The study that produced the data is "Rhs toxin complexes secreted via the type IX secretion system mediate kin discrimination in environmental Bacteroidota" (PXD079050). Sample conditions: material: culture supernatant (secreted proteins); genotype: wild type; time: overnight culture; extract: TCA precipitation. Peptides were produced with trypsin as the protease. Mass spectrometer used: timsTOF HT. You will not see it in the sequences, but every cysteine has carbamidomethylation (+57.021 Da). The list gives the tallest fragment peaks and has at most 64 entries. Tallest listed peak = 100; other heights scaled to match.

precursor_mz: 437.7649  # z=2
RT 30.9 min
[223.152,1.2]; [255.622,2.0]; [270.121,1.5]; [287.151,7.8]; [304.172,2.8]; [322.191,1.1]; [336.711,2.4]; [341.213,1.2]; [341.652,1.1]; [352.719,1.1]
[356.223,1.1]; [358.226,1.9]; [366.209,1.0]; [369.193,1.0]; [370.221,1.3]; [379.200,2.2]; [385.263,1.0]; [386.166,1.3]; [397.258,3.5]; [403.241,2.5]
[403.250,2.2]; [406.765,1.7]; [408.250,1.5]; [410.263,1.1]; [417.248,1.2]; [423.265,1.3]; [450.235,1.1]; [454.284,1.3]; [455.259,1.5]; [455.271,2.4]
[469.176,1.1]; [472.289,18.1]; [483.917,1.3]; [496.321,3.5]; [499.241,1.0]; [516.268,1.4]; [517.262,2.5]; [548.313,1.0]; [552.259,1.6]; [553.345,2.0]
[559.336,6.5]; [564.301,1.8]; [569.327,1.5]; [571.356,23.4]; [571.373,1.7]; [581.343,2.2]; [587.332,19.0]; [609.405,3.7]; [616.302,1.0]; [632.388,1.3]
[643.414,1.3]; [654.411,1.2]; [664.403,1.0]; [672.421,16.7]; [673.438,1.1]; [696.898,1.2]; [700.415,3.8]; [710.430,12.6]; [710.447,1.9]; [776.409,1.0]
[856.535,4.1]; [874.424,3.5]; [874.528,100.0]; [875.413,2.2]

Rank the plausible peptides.
FRVPSLR [98%]

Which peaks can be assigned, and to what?
* 287.151 = b2-NH3
* 304.172 = b2
* 403.241 = b3
* 454.284 = y4-H2O
* 455.259 = y4-NH3
* 472.289 = y4
* 553.345 = y5-H2O
* 559.336 = a5
* 569.327 = b5-H2O
* 571.356 = y5
* 587.332 = b5
* 672.421 = a6
* 700.415 = b6
* 710.430 = y6-NH3
* 874.528 = precursor

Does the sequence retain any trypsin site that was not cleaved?
The number of missed sites is 1: after R2.

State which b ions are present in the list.
b2, b3, b5 and b6.

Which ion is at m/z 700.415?
m/z 700.415, ion b6, the first 6 residues (FRVPSL), charge 1+.

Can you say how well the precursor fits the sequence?
Calc. m/z 437.7665, error -3.7 ppm.